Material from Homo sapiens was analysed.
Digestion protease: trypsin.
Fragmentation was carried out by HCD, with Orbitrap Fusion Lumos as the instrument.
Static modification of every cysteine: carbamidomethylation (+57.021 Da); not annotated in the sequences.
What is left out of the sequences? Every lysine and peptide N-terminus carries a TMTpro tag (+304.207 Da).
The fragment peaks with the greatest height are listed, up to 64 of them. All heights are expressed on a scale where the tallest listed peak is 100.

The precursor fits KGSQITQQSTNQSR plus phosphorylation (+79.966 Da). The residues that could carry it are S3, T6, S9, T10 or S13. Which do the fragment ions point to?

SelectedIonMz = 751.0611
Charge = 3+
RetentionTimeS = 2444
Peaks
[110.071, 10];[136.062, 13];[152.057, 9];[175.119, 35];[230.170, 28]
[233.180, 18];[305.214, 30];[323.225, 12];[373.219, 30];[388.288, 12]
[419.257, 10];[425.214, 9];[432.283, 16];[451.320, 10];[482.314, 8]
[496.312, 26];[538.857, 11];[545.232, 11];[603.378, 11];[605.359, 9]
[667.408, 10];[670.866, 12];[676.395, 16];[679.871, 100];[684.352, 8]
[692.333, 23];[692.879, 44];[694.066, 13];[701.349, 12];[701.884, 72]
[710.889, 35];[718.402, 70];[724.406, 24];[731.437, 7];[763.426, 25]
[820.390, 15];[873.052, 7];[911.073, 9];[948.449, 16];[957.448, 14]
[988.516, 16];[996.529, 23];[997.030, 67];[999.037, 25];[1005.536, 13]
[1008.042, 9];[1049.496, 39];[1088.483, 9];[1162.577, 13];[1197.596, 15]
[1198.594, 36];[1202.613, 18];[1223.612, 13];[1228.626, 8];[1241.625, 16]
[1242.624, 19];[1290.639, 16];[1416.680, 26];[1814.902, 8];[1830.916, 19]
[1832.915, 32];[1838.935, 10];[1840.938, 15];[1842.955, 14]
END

Position of the modification: S3. Written out: KGS[Phospho]QITQQSTNQSR. Looking at y9 at 1049.496, y10 at 1162.577 and y11 at 1290.639, the match is with S3, not with T6. The signal assigned to y6 at 692.333, y9 at 1049.496 and y11 at 1290.639 is compatible with S3 and not with S9. ion(s): y6 at 692.333, y9 at 1049.496 and y11 at 1290.639 | fits: S3 | does not fit: T10.

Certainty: 99%
Assignments: p-H3PO4^3 (718.40), y9 (1049.50), y1 (175.12), intact tag (305.21), b4-H3PO4^2 (496.31), y13-H3PO4 (1416.68), y6 (692.33), y11 (1290.64), y8 (948.45), b3-H3PO4^2 (432.28), y7 (820.39), y10 (1162.58), b6-H3PO4^2 (603.38), b7-H3PO4^2 (667.41), b8-H3PO4^2 (731.44)